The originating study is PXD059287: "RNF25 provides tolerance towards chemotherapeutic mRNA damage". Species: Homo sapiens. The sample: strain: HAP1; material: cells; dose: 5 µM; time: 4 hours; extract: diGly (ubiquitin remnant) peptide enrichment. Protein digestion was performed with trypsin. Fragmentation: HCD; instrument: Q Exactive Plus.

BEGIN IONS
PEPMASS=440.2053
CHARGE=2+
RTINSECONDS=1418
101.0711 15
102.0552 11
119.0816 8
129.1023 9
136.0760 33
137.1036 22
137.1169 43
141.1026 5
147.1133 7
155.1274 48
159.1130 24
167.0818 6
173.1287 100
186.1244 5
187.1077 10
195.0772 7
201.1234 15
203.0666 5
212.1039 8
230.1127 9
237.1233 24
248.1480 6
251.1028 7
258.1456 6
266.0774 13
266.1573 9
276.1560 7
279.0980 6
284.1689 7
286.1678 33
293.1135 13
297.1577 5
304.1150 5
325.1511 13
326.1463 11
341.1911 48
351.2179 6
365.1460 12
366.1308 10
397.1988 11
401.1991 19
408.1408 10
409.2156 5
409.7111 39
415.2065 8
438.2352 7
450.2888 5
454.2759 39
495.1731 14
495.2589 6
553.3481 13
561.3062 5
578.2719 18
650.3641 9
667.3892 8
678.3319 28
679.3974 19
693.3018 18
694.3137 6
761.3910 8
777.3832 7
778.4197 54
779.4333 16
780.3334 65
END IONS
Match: VSDYEMK[Label:13C(6)15N(2)]
How sure: confident, 99%
Monoisotopic mass: 878.3935 Da; Precursor mass error: +2.9 ppm; Bonds covered: 6 of 6; Protein: Proliferating cell nuclear antigen (PCNA, P12004)
Explained peaks:
- Imm-E, 102.06
- Imm-Y, 136.08
- y(1)-H2O, 137.12
- y(1), 155.13
- a(2), 159.11
- b(2), 187.11
- y(2), 286.17
- internal SDY, 366.13
- y(3)-H2O, 397.20
- internal DYE, 408.14
- y(3), 415.21
- internal SDYE, 495.17
- y(4), 578.27
- y(5), 693.30
- y(6), 780.33